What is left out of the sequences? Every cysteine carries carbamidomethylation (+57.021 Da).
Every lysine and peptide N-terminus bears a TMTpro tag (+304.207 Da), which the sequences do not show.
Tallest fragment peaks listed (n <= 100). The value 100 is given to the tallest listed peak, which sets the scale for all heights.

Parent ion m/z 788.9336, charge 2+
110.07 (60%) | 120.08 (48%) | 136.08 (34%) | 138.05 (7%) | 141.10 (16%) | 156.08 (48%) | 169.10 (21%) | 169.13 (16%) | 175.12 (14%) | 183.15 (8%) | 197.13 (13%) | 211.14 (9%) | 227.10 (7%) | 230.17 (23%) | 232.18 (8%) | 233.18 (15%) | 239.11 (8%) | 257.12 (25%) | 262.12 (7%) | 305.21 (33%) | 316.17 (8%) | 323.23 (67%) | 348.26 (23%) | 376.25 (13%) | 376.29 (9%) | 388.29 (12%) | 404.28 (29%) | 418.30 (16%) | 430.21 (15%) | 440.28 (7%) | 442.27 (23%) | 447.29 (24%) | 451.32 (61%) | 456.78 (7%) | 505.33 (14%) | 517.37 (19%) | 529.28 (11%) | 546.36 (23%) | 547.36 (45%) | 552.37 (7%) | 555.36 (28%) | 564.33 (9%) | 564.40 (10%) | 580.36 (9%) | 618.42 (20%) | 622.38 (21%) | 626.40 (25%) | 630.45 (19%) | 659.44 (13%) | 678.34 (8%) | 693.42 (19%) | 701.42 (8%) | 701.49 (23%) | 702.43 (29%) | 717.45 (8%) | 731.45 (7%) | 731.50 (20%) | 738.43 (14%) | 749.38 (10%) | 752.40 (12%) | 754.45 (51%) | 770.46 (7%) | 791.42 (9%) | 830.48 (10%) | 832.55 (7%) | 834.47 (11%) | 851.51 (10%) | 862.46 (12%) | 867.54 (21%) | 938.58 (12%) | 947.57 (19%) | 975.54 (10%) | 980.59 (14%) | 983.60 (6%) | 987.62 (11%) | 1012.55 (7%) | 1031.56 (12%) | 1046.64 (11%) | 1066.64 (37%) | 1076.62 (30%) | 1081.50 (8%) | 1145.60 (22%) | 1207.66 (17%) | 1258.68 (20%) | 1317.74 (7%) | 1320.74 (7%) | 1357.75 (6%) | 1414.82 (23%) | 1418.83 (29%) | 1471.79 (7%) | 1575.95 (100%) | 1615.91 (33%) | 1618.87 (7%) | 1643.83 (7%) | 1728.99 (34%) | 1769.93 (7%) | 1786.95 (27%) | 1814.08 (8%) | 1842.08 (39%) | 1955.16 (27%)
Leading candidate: VTIITDEMLTH (confidence 0.99)
Modifications: only the fixed ones
Molecular formula: C63[13C]7H118N14[15N]2O22S
Theoretical neutral mass: 1575.8503 Da
Cleavages seen: 10 of 10
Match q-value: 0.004
Species: Rattus norvegicus
Cleavage: one end was not made by the enzyme
Order not fixed by the main ion series: none
Matched peaks:
- y1, 156.08
- y2, 257.12
- b1, 404.28
- b2, 505.33
- b3, 618.42
- b4, 731.50
- b5, 832.55
- b6, 947.57
- b7, 1076.62
- b8, 1207.66
- b9, 1320.74
- y2-H2O, 239.11
- a1, 376.29
- immonium H, 110.07
- cleaved tag, 305.21

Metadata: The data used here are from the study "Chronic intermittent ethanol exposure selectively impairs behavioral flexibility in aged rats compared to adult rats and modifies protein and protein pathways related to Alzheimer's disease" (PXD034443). Sample: Rattus norvegicus. Protein cleavage by trypsin. Recorded on Q Exactive HF.